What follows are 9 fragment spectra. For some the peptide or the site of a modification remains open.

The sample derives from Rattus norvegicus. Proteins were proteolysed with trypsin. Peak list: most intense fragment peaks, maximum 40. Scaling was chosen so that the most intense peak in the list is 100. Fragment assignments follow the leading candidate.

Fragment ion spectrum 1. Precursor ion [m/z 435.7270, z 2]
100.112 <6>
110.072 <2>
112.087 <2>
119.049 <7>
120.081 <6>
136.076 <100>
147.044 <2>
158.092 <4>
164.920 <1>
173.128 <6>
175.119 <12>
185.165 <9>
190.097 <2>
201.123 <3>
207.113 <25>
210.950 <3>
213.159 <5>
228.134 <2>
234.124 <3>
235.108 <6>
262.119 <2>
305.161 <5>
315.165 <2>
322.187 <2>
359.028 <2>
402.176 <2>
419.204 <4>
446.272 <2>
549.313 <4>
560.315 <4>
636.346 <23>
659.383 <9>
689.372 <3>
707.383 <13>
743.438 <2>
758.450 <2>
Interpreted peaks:
175.119  y1 +R
322.187  y2 +F
549.313  y4 +LN
636.346  y5 +S
707.383  y6 +A
235.108  b2 +YA
158.092  y1-NH3
305.161  y2-NH3
419.204  y3-NH3
689.372  y6-H2O
207.113  a2
173.128  internal SL-CO
201.123  internal SL
228.134  internal LN
234.124  internal NF-CO
262.119  internal NF
315.165  internal SLN
112.087  immonium R-NH3
120.081  immonium F
136.076  immonium Y
Candidate: YASLNFR
Confidence: very strong
Modified residues: none
Calculated monoisotopic mass: 869.4396 Da
Precursor error: -0.1 ppm
Matched intensity: 79%
Stretches of unproven order: L4-N5

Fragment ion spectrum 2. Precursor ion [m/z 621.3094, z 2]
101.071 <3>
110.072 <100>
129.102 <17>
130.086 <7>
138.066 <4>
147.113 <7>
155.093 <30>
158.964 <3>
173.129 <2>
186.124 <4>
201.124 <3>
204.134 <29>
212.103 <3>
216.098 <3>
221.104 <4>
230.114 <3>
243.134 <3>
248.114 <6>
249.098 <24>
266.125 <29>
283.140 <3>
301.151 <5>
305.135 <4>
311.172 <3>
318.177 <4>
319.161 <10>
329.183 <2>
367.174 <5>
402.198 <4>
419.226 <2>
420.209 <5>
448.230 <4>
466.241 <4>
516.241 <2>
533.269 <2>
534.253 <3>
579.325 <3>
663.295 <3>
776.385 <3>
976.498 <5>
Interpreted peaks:
147.113  y1 +K
204.134  y2 +G
319.161  y3 +N(deam)
420.209  y4 +T
534.253  y5 +N
663.295  y6 +E
776.385  y7 +L
976.498  y9 +TV
266.125  b2 +HQ
367.174  b3 +T
466.241  b4 +V
579.325  b5 +L
129.102  y1-H2O
130.086  y1-NH3
186.124  y2-H2O
301.151  y3-H2O
402.198  y4-H2O
516.241  y5-H2O
248.114  b2-H2O
249.098  b2-NH3
448.230  b4-H2O
173.129  internal TV-CO
201.124  internal TV
212.103  internal QT-H2O
216.098  internal NT
230.114  internal QT
243.134  internal LE
311.172  internal QTV-H2O
329.183  internal QTV
101.071  immonium Q
110.072  immonium H
Candidate: HQTVLENTN(deam)GK
Confidence: strong
Next best: HQTVLEN(deam)TNGK, very weak
Localization is not certain.
Modified residues: deamidation on N9
Calculated monoisotopic mass: 1240.6048 Da
Precursor error: -0.4 ppm
Matched intensity: 84%
Stretches of unproven order: H1-Q2

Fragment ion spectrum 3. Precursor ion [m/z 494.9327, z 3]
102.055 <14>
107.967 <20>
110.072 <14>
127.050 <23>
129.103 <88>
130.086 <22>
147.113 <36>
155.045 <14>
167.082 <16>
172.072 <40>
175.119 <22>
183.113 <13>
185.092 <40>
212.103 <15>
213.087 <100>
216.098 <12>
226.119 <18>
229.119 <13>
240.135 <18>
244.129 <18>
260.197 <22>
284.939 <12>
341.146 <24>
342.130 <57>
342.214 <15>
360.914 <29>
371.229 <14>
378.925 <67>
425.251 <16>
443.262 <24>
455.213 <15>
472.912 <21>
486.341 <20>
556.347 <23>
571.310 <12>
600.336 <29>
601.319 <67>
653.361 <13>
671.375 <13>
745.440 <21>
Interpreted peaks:
147.113  y1 +K
260.197  y2 +I
600.336  y5 +PNE
342.214  b3 +KNV
443.262  b4 +T
556.347  b5 +L
671.375  b6 +N(deam)
129.103  y1-H2O
130.086  y1-NH3
371.229  y3-H2O
226.119  b2-NH3
425.251  b4-H2O
653.361  b6-H2O
341.146  internal PNE
102.055  immonium E
Candidate: KNVTLN(deam)PDPNEIK
Confidence: weak
Next best: KNVTLNPDPN(deam)EIK, weak
Localization is not certain.

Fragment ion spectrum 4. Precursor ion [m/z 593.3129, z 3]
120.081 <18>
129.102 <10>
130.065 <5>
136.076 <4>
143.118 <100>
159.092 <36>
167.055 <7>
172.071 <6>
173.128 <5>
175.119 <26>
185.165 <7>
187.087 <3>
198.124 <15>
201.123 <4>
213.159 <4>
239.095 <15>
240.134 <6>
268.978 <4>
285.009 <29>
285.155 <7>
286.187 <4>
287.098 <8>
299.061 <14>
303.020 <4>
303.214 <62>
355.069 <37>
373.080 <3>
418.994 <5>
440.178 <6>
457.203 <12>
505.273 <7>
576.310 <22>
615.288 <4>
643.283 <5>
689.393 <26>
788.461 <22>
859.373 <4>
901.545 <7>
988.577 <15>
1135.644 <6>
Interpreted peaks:
175.119  y1 +R
303.214  y2 +K
505.273  y4 +SD
576.310  y5 +A
689.393  y6 +L
788.461  y7 +V
901.545  y8 +I
988.577  y9 +S
1135.644  y10 +F
285.155  b2 +(cam)-LN
457.203  b4 +GD
643.283  b5 +W
286.187  y2-NH3
440.178  b4-NH3
859.373  b7-H2O
143.118  a1
615.288  a5
172.071  internal NG
173.128  internal SI-CO
185.165  internal IV-CO
201.123  internal SI
213.159  internal IV
287.098  internal NGD
120.081  immonium F
159.092  immonium W
Candidate: (cam)-LNGDWFSIVLASDKR
Confidence: moderate

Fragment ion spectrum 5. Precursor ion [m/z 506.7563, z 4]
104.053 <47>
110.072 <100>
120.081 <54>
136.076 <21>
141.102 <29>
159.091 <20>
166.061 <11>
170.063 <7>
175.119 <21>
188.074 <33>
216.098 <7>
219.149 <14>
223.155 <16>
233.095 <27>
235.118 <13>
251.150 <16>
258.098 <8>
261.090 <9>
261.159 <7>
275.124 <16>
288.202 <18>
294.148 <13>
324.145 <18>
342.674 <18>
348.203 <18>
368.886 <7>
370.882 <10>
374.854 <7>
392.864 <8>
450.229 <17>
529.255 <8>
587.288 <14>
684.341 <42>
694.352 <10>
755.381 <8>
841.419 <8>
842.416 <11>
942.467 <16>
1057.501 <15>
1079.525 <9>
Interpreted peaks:
175.119  y1 +R
450.229  y4 +STS
587.288  y5 +H
294.148  y5^2
684.341  y6 +P
342.674  y6^2
755.381  y7 +A
842.416  y8 +S
1057.501  y11 +SGA
529.255  y11^2
261.090  b2 +ME
233.095  a2
216.098  internal SGA
223.155  internal LH-CO
235.118  internal PH
251.150  internal LH
261.159  internal IF
348.203  internal PLH
104.053  immonium M
110.072  immonium H
120.081  immonium F
Candidate: MEPLHIFVSGASAPHSTSR
Confidence: strong
Modified residues: none
Calculated monoisotopic mass: 2022.9945 Da
Precursor error: +0.8 ppm
Matched intensity: 64%
Stretches of unproven order: M1-E2, P3-V8, S9-A11, S16-S18

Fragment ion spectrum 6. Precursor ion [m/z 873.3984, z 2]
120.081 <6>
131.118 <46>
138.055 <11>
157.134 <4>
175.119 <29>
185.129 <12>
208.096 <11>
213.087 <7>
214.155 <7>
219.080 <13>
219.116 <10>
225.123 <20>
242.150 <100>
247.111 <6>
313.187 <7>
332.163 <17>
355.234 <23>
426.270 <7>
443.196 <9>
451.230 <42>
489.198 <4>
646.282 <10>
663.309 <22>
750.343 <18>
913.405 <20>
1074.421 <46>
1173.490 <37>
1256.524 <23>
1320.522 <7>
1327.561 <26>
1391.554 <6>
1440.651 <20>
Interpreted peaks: -
Candidate: no peptide assigned

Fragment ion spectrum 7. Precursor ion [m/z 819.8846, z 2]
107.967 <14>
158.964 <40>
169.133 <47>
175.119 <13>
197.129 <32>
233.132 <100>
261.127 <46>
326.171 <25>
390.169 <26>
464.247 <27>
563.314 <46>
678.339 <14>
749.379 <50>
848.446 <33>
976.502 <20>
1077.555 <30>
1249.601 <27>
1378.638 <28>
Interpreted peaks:
175.119  y1 +R
464.247  y4 +TTS
563.314  y5 +V
678.339  y6 +D
749.379  y7 +A
848.446  y8 +V
976.502  y9 +Q
1077.555  y10 +T
1249.601  y12 +GD
1378.638  y13 +E
261.127  b2 +M(ox)L
390.169  b3 +E
197.129  b2-CH4SO
326.171  b3-CH4SO
233.132  a2
Candidate: M(ox)LEGDTQVADVTTSR
Confidence: very strong
Modified residues: oxidation on M1
Calculated monoisotopic mass: 1637.7567 Da
Precursor error: -1.2 ppm
Matched intensity: 84%
Stretches of unproven order: M1-L2, G4-D5, T12-S14

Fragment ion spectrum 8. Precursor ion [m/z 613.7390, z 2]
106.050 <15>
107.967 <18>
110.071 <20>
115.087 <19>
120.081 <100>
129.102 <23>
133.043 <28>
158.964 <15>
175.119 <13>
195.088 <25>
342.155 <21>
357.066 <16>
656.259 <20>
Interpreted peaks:
106.050  y1 +S
195.088  b2 +GH
342.155  b3 +F
656.259  b6 +GPC(cam)
110.071  immonium H
120.081  immonium F
133.043  immonium C(cam)
Candidate: GHFGPC(cam)FSC(cam)AS
Confidence: moderate

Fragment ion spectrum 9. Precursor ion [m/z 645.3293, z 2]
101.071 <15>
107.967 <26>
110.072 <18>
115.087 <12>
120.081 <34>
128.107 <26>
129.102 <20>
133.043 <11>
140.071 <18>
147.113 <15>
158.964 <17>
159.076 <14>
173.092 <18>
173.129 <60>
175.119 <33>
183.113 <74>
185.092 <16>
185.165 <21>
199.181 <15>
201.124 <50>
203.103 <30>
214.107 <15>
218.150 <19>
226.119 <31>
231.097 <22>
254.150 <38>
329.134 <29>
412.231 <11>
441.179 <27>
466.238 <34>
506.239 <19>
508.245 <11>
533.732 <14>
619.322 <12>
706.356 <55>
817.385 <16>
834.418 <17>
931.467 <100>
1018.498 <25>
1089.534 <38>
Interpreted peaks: -
Candidate: not identified